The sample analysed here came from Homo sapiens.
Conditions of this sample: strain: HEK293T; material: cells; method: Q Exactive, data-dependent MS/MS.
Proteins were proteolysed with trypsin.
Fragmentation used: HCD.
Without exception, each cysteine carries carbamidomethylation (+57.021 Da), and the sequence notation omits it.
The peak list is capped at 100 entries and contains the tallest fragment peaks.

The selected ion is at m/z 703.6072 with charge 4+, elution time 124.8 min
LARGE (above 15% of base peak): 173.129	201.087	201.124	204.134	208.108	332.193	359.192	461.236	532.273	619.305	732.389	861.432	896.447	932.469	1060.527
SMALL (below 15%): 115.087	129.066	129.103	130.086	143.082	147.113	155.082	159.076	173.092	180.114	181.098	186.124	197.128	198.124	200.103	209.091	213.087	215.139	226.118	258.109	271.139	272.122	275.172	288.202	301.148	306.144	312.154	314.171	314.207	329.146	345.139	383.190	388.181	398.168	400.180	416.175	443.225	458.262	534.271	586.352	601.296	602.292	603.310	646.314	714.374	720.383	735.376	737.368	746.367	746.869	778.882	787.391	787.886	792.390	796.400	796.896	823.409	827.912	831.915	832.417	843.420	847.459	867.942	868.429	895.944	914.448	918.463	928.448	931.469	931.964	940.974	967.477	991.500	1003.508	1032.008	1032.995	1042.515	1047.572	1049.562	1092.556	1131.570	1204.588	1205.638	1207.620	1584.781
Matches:
* QPPPPAHRGPADSLSTAAGAAELSAEGAGK (0.90)
Modified residues: none
Elemental formula: C119H191N37O42
Mass error: +1.8 ppm
Protein: Interferon regulatory factor 2-binding protein 2 (IRF2BP2, Q7Z5L9)
Protein positions: 260-289
Observed mass: 2810.400 Da
Stretches of unproven order: Q1-P2, P3-A17
Matched peaks: internal AA-CO 115.087, internal AG 129.066, y1-H2O 129.103, y1-NH3 130.086, internal AA 143.082, y1 147.113, internal GP 155.082, internal SA 159.076, internal TA 173.092, internal SL-CO 173.129, y2-H2O 186.124, a2 198.124, internal AAG 200.103, internal AE 201.087, internal SL 201.124, y2 204.134, b2-H2O 208.108, b2-NH3 209.091, b2 226.118, internal AEG 258.109, internal AAGA 271.139, internal AAE 272.122, y3 275.172, y7-H2O++ 301.148, b3-NH3 306.144, internal AEL 314.171, internal GAAE 329.146, y4 332.193, internal SAEG 345.139, y5-H2O 443.225, y5 461.236, y6 532.273, y7-H2O 601.296, y7 619.305, b13-NH3++ 646.314, y8-H2O 714.374, y8 732.389, b15-NH3++ 746.367, b15-NH3++ M+1 746.869, y18-NH3++ 787.391, b16-H2O++ 796.400, b16-NH3++ 796.896, b17-H2O++ 831.915, b17-NH3++ 832.417, y9-H2O 843.420, y9 861.432, b19-H2O++ 895.944, b19-NH3++ 896.447, y21-H2O++ 928.448, b20-H2O++ 931.469, b20-NH3++ 931.964, y10 932.469, b21-NH3++ 967.477, y11 1003.508, b22-NH3++ 1032.008, y12-H2O 1042.515, y12 1060.527, y13 1131.570, b12-NH3 1204.588